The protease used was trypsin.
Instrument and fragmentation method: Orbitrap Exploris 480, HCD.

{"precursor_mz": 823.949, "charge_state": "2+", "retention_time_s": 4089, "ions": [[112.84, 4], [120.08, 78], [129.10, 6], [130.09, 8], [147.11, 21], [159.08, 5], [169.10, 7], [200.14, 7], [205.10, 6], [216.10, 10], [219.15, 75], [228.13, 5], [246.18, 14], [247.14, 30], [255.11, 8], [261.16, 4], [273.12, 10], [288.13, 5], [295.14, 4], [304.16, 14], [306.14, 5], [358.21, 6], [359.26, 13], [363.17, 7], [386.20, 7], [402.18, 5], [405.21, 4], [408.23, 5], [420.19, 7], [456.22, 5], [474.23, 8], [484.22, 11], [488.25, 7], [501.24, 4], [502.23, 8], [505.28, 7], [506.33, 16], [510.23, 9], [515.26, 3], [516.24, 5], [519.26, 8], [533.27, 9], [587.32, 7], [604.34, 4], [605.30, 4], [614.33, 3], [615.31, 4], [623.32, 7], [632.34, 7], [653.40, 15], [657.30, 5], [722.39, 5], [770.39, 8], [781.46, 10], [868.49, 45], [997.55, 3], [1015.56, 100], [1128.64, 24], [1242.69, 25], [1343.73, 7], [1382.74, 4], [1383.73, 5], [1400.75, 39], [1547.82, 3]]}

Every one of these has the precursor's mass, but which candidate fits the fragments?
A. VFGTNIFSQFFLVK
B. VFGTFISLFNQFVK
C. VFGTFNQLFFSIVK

A, which is VFGTNIFSQFFLVK.

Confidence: secure, 99%
Peak labels: {"1015.56": "y8", "120.08": "imm F", "219.15": "a2", "868.49": "y7", "1400.75": "y12", "247.14": "b2", "1242.69": "y10", "1128.64": "y9", "147.11": "y1", "506.33": "y4", "653.40": "y5", "304.16": "b3", "246.18": "y2", "359.26": "y3", "273.12": "GTN internal", "216.10": "TN internal", "781.46": "y6", "510.23": "FSQF internal", "130.09": "y1-NH3", "519.26": "b5", "255.11": "GTN-H2O internal", "502.23": "b5-NH3", "1343.73": "y11", "363.17": "FSQ internal", "200.14": "NI-CO internal", "386.20": "GTNI internal", "632.34": "b6", "420.19": "FGTN internal", "129.10": "y1-H2O", "205.10": "FG internal", "408.23": "FFL internal", "306.14": "FGT internal", "228.13": "NI internal", "159.08": "GT internal", "288.13": "FGT-H2O internal", "405.21": "b4", "1382.74": "y12-H2O", "501.24": "b5-H2O", "604.34": "a6", "615.31": "b6-NH3", "261.16": "IF internal", "295.14": "FF internal", "1547.82": "y13", "997.55": "y8-H2O", "614.33": "b6-H2O"}